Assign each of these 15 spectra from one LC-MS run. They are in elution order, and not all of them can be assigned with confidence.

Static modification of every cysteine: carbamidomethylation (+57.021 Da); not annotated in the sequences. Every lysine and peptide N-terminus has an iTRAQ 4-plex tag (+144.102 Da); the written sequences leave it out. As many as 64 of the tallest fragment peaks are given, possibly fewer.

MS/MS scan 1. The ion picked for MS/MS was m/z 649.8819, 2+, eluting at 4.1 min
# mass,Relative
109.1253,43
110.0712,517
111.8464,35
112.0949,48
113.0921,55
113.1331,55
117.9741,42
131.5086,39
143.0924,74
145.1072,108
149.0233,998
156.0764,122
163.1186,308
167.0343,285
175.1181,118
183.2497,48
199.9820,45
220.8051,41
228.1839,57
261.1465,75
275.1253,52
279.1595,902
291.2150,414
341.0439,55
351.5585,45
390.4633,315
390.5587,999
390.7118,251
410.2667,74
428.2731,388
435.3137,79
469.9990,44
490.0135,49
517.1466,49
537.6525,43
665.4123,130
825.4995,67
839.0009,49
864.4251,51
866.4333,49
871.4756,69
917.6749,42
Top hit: unidentified
Precursor neutral mass: 1297.749 Da

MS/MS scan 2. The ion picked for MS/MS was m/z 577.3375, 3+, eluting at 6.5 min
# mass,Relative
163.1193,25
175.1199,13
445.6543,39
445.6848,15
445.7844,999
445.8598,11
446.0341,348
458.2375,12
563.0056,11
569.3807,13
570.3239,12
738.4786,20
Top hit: no reliable match
Precursor neutral mass: 1728.991 Da

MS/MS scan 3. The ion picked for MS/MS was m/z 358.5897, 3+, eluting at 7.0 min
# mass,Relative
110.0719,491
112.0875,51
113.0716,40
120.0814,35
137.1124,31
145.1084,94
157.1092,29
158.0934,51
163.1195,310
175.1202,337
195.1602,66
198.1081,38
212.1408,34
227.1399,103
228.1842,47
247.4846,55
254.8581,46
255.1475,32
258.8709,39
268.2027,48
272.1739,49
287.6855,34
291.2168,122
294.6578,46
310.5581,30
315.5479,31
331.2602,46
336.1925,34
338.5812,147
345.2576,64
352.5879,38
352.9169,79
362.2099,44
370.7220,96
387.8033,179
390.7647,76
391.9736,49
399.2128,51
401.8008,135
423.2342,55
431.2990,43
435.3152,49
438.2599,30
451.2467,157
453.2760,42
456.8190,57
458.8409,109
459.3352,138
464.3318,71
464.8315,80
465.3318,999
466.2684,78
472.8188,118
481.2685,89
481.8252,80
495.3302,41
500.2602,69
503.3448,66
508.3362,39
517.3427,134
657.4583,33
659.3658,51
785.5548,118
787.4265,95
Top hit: unknown
Precursor neutral mass: 1072.747 Da

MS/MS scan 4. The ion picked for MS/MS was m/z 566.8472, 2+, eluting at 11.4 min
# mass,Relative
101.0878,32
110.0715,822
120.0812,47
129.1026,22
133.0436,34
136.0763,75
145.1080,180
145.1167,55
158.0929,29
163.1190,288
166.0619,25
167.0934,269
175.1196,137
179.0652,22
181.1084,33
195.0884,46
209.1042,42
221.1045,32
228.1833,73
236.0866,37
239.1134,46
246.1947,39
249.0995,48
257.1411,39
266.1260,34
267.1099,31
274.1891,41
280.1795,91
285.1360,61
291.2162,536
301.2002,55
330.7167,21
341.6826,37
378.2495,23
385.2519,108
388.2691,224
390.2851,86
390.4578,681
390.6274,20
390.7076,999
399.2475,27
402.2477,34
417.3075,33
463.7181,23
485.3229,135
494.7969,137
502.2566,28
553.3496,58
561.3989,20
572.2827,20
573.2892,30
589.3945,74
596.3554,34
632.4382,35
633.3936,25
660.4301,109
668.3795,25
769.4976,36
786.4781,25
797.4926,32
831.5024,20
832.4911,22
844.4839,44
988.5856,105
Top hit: no reliable match
Precursor neutral mass: 1131.680 Da

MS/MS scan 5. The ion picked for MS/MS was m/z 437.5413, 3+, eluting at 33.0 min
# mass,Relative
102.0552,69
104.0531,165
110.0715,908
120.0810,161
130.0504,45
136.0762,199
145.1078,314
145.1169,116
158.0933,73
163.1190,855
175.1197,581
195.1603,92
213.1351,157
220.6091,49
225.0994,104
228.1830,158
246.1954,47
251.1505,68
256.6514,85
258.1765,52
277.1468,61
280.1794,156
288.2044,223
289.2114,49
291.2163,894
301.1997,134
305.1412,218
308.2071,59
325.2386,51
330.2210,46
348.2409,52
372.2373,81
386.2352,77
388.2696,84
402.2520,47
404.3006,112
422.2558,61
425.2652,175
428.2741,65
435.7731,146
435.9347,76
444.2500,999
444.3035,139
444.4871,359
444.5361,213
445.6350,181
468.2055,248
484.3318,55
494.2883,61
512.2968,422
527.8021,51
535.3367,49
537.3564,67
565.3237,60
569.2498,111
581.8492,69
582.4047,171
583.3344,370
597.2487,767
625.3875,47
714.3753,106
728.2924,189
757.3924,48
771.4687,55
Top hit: CYEMASHLR (almost certain)
Formula: C52[13C]3H87N16[15N]O16S2 | Calculated monoisotopic mass: 1309.6029 Da | Bond coverage: 8 of 8 | Organism: Homo sapiens | Precursor neutral mass: 1309.602 Da | Stretches of unproven order: none
Peak annotations:
102.0552 → imm(E)
104.0531 → imm(M)
110.0715 → imm(H)
136.0762 → imm(Y)
158.0933 → y1-NH3+
175.1197 → y1+
213.1351 → y3++
225.0994 → SH internal
251.1505 → HL internal
256.6514 → y4++
277.1468 → a1+
288.2044 → y2+
305.1412 → b1+
425.2652 → y3+
468.2055 → b2+
494.2883 → y4-H2O+
512.2968 → y4+
565.3237 → y5-H2O+
569.2498 → a3+
583.3344 → y5+
597.2487 → b3+
714.3753 → y6+
728.2924 → b4+

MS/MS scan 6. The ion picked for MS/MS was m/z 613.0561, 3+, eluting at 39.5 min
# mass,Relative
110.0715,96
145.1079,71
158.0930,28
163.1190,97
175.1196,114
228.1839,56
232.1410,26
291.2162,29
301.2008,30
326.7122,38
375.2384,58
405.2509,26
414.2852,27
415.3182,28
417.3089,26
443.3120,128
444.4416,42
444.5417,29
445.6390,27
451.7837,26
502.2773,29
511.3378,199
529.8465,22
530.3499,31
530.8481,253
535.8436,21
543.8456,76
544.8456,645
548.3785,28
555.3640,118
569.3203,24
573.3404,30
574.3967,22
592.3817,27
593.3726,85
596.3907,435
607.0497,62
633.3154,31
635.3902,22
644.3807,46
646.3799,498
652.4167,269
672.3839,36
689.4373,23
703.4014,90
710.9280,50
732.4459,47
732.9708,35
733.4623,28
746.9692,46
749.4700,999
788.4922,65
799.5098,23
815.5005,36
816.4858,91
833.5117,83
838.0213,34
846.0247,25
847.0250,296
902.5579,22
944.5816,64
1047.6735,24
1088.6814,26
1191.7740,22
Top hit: KGGDGIKPPPIIGR (highly likely)
Formula: C75[13C]9H145N22[15N]3O20 | Calculated monoisotopic mass: 1836.1311 Da | Bond coverage: 10 of 13 | Organism: Homo sapiens | Precursor neutral mass: 1836.146 Da | Stretches of unproven order: G2-D4, P10-I11
Peak annotations:
158.0930 → y1-NH3+
175.1196 → y1+
232.1410 → y2+
326.7122 → y6++
375.2384 → y7++
405.2509 → PPPI internal
417.3089 → b1+
443.3120 → GIK internal
511.3378 → y8++
535.8436 → b7-H2O++
544.8456 → b7++
555.3640 → y5+
593.3726 → b8++
596.3907 → y10++
607.0497 → prec-H2O+++
635.3902 → y6-NH3+
646.3799 → b4+
652.4167 → y6+
703.4014 → b5+
710.9280 → y13++
732.4459 → y7-NH3+
746.9692 → b11++
749.4700 → y7+
788.4922 → a6+
816.4858 → b6+
1088.6814 → b7+
1191.7740 → y10+

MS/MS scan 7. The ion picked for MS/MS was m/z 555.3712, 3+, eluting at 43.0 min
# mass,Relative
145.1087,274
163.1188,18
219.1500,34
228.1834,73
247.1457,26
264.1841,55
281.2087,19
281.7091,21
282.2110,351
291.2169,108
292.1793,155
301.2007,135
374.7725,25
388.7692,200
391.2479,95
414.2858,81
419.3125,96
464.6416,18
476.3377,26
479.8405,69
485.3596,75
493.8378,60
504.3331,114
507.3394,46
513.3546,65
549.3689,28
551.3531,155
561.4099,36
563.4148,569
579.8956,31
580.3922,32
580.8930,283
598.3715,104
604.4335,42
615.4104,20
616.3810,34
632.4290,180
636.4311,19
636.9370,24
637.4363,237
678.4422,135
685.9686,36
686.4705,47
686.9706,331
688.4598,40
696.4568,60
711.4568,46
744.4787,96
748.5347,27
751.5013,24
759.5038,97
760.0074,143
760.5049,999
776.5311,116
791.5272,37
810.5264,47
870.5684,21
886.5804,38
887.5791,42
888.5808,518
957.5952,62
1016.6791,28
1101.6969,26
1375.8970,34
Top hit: FVIKPIDKK (almost certain)
Formula: C69[13C]12H138N16[15N]4O16 | Calculated monoisotopic mass: 1663.0884 Da | Bond coverage: 8 of 8 | Precursor neutral mass: 1663.092 Da | Stretches of unproven order: none
Peak annotations:
145.1087 → whole tag
264.1841 → a1+
282.2110 → y2++
291.2169 → y1+
292.1793 → b1+
388.7692 → b4++
391.2479 → b2+
476.3377 → a3+
485.3596 → VIK internal
493.8378 → b6++
504.3331 → b3+
549.3689 → prec-H2O+++
551.3531 → b7++
563.4148 → y2+
580.8930 → y6++
598.3715 → KPID internal
637.4363 → y7++
678.4422 → y3+
686.9706 → y8++
748.5347 → a4+
759.5038 → b4-NH3+
776.5311 → b4+
791.5272 → y4+
870.5684 → y5-H2O+
888.5808 → y5+
1101.6969 → b7+

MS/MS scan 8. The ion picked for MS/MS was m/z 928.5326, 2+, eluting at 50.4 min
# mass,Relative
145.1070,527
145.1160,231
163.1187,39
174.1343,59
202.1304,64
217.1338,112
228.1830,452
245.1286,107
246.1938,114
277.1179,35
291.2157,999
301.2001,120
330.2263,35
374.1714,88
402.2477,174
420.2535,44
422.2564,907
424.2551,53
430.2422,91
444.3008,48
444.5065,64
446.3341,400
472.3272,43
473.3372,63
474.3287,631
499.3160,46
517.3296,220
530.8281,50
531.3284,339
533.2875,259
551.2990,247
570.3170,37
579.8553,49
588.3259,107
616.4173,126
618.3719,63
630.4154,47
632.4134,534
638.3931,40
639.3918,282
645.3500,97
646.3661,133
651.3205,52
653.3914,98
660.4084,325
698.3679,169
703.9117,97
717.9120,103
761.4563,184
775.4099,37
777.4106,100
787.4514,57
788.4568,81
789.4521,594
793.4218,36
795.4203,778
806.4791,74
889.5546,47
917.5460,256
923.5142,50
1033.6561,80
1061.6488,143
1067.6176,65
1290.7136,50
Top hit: GKWEKPFEMK (almost certain)
Formula: C76[13C]12H138N18[15N]4O19S | Calculated monoisotopic mass: 1855.0513 Da | Bond coverage: 9 of 9 | Organism: Bos taurus | Precursor neutral mass: 1855.051 Da | Stretches of unproven order: none
Peak annotations:
174.1343 → a1+
202.1304 → b1+
217.1338 → PF-CO internal
245.1286 → PF internal
277.1179 → FE internal
291.2157 → y1+
374.1714 → PFE internal
402.2477 → EK internal
422.2564 → y2+
446.3341 → a2+
474.3287 → b2+
517.3296 → KPF internal
531.3284 → b5++
533.2875 → y3-H2O+
551.2990 → y3+
570.3170 → KWE-H2O internal
579.8553 → b6++
588.3259 → KWE internal
632.4134 → a3+
646.3661 → EKPF internal
653.3914 → b7++
660.4084 → b3+
698.3679 → y4+
717.9120 → b8++
761.4563 → a4+
777.4106 → y5-H2O+
789.4521 → b4+
795.4203 → y5+
1033.6561 → a5+
1061.6488 → b5+
1067.6176 → y6+

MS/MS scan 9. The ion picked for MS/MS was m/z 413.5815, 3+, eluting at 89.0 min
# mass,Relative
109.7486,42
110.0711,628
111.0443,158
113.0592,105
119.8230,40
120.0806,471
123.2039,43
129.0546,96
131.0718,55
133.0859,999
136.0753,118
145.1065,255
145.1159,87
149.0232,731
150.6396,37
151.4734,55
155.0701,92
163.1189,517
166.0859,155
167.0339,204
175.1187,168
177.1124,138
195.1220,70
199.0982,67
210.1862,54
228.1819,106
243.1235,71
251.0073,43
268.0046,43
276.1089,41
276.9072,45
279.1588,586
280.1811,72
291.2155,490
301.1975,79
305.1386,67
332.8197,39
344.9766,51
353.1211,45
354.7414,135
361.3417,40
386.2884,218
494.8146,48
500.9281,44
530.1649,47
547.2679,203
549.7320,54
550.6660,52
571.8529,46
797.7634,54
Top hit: not identified
Precursor neutral mass: 1237.723 Da

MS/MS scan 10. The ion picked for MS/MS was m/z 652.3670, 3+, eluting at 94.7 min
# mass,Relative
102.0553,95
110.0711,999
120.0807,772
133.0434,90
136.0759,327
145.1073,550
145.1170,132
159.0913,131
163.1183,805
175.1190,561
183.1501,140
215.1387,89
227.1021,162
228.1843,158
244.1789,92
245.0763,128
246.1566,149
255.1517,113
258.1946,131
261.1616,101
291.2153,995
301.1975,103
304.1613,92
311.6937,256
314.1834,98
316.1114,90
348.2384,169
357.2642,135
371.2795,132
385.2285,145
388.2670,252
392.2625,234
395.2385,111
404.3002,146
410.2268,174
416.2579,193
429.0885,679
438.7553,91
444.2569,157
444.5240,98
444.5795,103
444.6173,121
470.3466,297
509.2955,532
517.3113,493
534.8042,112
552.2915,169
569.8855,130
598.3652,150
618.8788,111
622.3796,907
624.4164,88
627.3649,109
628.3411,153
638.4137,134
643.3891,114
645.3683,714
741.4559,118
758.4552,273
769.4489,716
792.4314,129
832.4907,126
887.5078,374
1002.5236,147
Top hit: HQVLFIADEIQTGLAR (almost certain)
Formula: C85[13C]3H143N24[15N]O25 | Calculated monoisotopic mass: 1954.0758 Da | Bond coverage: 12 of 15 | Organism: Homo sapiens | Precursor neutral mass: 1954.079 Da | Stretches of unproven order: H1-Q2, I6-A7, G13-L14
Peak annotations:
102.0553 → imm(E)
110.0711 → imm(H)
120.0807 → imm(F)
175.1190 → y1+
245.0763 → DE internal
246.1566 → y2+
255.1517 → b3++
261.1616 → LF internal
311.6937 → b4++
314.1834 → y6-H2O++
385.2285 → b5++
410.2268 → b2+
416.2579 → y4+
509.2955 → b3+
517.3113 → y5+
534.8042 → b8++
622.3796 → b4+
627.3649 → y6-H2O+
628.3411 → y6-NH3+
645.3683 → y6+
741.4559 → a5+
758.4552 → y7+
769.4489 → b5+
1002.5236 → y9+

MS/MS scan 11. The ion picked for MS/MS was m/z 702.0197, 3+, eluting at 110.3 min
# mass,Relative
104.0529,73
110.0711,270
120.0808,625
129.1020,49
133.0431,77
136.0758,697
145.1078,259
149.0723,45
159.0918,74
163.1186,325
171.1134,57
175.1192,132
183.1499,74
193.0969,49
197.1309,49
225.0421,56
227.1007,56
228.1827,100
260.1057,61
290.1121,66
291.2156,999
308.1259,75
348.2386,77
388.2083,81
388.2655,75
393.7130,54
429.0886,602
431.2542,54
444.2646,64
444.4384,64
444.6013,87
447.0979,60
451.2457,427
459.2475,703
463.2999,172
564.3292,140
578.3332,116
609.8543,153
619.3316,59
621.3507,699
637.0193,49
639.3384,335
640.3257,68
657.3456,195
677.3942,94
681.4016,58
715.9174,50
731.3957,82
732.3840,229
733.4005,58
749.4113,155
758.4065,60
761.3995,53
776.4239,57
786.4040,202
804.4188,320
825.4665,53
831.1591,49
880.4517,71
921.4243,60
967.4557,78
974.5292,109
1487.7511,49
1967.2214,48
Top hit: GWAPTFLGYSMQGLCK (highly likely)
Formula: C91[13C]6H146N22[15N]2O24S2 | Calculated monoisotopic mass: 2103.0525 Da | Bond coverage: 11 of 15 | Organism: Homo sapiens | Precursor neutral mass: 2103.037 Da | Stretches of unproven order: G1-W2, P4-T5, L7-G8, Y9-S10
Peak annotations:
104.0529 → imm(M)
120.0808 → imm(F)
133.0431 → imm(C(cam))
136.0758 → imm(Y)
145.1078 → whole tag
159.0918 → imm(W)
171.1134 → LG internal
260.1057 → MQ internal
290.1121 → GYS-H2O internal
291.2156 → y1+
308.1259 → GYS internal
388.2083 → b2+
431.2542 → a3+
451.2457 → y2+
459.2475 → b3+
564.3292 → y3+
621.3507 → y4+
639.3384 → b5-H2O+
657.3456 → b5+
732.3840 → y5-NH3+
749.4113 → y5+
776.4239 → a6+
786.4040 → b6-H2O+
804.4188 → b6+
880.4517 → y6+
974.5292 → b8+

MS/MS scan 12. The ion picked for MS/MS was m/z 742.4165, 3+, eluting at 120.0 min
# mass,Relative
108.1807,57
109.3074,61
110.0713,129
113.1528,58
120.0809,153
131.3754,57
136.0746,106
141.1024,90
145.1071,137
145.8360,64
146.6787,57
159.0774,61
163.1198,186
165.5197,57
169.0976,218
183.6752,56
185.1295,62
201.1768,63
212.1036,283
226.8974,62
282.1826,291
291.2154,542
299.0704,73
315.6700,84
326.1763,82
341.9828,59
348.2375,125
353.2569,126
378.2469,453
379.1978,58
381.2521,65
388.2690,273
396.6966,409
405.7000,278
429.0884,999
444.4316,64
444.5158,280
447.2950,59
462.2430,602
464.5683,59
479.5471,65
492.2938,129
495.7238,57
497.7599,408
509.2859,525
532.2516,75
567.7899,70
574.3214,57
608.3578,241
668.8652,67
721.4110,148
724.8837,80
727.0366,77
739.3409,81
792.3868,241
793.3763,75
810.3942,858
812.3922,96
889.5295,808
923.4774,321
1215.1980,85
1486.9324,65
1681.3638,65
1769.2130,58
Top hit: YAICSALAASALPALVMSK (highly likely)
Formula: C94[13C]6H169N23[15N]2O27S2 | Calculated monoisotopic mass: 2224.2203 Da | Bond coverage: 8 of 18 | Organism: Homo sapiens | Precursor neutral mass: 2224.228 Da | Stretches of unproven order: Y1-I3, C4-A6, A8-L12, P13-L15
Peak annotations:
136.0746 → imm(Y)
282.1826 → ALP internal
291.2154 → y1+
378.2469 → y2+
381.2521 → PALV internal
492.2938 → b3+
509.2859 → y3+
608.3578 → y4+
792.3868 → b6-H2O+
810.3942 → b6+
889.5295 → y7+
923.4774 → b7+

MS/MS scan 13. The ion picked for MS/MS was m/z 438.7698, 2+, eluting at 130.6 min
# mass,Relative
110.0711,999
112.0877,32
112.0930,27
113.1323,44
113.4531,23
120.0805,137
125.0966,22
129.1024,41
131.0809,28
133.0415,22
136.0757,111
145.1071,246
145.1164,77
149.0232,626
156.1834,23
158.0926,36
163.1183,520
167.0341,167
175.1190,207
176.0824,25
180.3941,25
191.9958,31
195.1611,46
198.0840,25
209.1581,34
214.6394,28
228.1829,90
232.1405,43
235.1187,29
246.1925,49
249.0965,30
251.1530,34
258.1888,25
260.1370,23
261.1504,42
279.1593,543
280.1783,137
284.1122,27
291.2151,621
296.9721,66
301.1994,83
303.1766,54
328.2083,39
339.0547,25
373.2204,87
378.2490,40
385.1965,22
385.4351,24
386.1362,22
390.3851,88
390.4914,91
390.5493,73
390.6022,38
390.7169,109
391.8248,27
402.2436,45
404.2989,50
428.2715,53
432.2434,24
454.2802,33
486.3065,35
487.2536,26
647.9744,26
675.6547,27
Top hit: no peptide assigned
Precursor neutral mass: 875.525 Da

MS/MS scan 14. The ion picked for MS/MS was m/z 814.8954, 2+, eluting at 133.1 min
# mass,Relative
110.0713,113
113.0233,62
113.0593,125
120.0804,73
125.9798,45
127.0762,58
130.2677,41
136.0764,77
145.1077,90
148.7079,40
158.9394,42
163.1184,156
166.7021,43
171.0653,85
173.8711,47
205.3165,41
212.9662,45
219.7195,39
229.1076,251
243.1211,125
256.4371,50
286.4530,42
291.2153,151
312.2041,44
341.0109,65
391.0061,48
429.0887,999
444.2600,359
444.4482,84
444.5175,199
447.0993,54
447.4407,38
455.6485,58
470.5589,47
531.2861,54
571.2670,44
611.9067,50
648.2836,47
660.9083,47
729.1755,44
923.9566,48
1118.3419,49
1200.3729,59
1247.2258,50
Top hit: none found
Precursor neutral mass: 1627.776 Da

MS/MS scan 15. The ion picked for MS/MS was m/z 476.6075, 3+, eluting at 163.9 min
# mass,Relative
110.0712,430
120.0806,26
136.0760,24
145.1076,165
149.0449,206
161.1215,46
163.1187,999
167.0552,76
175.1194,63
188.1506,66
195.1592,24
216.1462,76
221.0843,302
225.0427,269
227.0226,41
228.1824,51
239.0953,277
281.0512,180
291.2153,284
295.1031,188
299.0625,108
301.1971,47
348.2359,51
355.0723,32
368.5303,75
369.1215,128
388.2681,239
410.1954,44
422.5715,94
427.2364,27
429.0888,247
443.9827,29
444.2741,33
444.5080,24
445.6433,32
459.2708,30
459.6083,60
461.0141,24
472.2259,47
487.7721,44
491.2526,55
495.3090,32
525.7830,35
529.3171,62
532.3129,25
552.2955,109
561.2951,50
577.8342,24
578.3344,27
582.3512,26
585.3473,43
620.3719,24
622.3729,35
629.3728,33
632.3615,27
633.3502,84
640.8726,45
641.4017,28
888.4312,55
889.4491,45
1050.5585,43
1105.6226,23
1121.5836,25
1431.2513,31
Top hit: not identified
Precursor neutral mass: 1426.801 Da

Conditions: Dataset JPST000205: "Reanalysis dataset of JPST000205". Material from Homo sapiens was analysed. Sample conditions: strain: HCT116; material: cells; health: colorectal cancer; itraq mix: metastatic clone (116, 117) vs non-metastatic parent clone (114, 115). Protease: trypsin. Tandem mass spectra were obtained on LTQ Orbitrap Velos.